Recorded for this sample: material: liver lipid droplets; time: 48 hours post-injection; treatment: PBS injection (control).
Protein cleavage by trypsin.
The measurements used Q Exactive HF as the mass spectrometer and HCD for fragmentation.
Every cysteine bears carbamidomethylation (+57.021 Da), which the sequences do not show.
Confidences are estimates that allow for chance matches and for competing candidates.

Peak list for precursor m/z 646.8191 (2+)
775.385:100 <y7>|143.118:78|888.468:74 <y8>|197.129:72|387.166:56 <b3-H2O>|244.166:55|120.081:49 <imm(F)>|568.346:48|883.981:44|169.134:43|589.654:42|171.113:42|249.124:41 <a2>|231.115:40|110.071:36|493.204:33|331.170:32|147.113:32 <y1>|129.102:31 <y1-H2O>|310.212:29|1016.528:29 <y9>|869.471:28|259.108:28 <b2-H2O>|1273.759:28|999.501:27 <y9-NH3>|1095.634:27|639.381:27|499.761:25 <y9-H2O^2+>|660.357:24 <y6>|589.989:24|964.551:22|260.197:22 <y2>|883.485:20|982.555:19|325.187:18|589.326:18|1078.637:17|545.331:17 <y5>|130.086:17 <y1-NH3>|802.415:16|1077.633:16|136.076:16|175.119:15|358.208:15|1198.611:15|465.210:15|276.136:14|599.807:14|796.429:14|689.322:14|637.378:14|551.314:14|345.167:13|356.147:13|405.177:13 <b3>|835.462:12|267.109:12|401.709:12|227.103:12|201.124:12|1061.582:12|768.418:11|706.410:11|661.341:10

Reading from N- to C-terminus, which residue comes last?
It is lysine (K).

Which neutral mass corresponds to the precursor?
1291.624 Da, found by subtracting 1.00728 from the m/z and multiplying the difference by 2.

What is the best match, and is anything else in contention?
EFQIDDEGVLK
Probability: 0.99

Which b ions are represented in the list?
b3.

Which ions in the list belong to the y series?
y1, y2, y5, y6, y7, y8 and y9.